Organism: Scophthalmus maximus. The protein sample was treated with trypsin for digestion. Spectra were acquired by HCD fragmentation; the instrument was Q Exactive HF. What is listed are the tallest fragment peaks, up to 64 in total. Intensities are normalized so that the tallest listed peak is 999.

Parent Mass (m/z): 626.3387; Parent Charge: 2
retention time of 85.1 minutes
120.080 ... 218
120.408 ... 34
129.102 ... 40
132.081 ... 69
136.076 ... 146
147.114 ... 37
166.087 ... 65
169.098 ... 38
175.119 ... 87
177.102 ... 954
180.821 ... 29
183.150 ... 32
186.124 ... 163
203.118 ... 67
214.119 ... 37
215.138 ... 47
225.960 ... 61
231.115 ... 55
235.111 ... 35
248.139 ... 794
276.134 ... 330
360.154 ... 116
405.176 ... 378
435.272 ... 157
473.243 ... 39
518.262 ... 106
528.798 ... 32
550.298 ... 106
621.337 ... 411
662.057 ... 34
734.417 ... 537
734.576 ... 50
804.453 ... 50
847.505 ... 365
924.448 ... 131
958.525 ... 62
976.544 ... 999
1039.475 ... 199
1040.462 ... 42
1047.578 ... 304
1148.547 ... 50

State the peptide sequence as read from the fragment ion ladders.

The neutral mass is 1250.663 Da for the 2+ precursor at m/z 626.3387.

Series: y; read from: C-terminus; start: water plus a proton (19.018):
y1 175.119: +156.101 = R
y3 435.272: +260.153 = maybe F + L/I; order not shown
y4 550.298: +115.026 = D
y5 621.337: +71.039 = A
y6 734.417: +113.080 = L/I
y7 847.505: +113.088 = L/I
y8 976.544: +129.039 = E
y9 1047.578: +71.034 = A
Subtract the last y ion from the whole peptide (MH+): 204.09 = F with the terminal +57.02

Series: b; read from: N-terminus; start: a proton (1.007):
b2 276.134: +275.127 = maybe F + Q, or K + M(+15.99); order not shown
b3 405.176: +129.042 = E
b4 518.262: +113.086 = L/I

So far the sequence reads [Carbamidomethyl]-FAELLAD<gap 260.153>R, with masses in place of the unread parts. Leu and Ile weigh the same, so both are written L.

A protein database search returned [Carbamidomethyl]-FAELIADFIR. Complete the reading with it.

- FI: calculated 260.152, observed 260.153
Whole peptide: calculated 1250.666 Da, measured 1250.663.

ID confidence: 85%
Explained peaks:
120.080 → immonium F
175.119 → y1
177.102 → a1
248.139 → a2
276.134 → b2
405.176 → b3
435.272 → y3
518.262 → b4
550.298 → y4
621.337 → y5
734.417 → y6
847.505 → y7
958.525 → y8-H2O
976.544 → y8
1047.578 → y9